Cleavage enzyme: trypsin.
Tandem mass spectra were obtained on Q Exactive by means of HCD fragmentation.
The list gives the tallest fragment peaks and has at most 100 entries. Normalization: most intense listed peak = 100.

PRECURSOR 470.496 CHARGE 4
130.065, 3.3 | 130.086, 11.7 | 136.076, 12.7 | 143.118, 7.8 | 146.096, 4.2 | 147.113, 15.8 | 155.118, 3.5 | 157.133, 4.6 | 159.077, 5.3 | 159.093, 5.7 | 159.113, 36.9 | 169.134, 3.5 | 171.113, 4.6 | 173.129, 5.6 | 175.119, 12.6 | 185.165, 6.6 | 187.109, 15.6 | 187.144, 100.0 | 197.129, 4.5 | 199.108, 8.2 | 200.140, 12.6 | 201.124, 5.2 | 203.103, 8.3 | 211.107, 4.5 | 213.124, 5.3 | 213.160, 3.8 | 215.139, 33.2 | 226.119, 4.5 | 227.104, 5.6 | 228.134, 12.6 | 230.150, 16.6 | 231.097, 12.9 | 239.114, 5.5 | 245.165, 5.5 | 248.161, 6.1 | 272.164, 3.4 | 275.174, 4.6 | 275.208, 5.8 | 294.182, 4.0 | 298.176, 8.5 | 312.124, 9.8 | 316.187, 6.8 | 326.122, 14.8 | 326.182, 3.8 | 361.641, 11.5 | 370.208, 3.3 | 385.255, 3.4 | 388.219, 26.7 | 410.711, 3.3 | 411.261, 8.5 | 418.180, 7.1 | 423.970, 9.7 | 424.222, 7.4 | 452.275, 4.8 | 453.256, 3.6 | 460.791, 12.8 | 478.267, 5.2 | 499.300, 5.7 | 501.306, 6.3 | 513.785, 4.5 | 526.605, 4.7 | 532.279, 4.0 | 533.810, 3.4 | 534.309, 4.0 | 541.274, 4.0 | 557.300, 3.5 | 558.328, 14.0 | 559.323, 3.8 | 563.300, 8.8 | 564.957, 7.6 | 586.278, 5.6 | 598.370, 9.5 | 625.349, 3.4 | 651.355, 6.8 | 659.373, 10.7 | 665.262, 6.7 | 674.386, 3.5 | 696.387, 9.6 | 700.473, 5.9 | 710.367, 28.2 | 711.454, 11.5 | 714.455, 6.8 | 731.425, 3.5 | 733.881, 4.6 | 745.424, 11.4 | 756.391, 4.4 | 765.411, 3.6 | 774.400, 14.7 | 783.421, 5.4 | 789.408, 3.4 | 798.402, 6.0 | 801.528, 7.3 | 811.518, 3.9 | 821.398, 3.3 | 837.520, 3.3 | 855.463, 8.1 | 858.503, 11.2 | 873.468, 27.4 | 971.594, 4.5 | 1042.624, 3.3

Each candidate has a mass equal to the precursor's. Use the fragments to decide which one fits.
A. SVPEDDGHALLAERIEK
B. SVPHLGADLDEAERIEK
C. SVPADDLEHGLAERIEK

The answer is A, SVPEDDGHALLAERIEK.

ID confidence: 0.99
Interpreted peaks: 130.086 = y1-NH3 | 147.113 = y1 | 159.113 = a2 | 187.109 = b2 | 423.970 = y15++++ | 424.222 = y15++++ iso1 | 564.957 = y15+++ | 674.386 = y5 | 733.881 = y13++ | 745.424 = y6 | 789.408 = y14-H2O++ | 798.402 = y14++ | 858.503 = y7 | 971.594 = y8 | 1042.624 = y9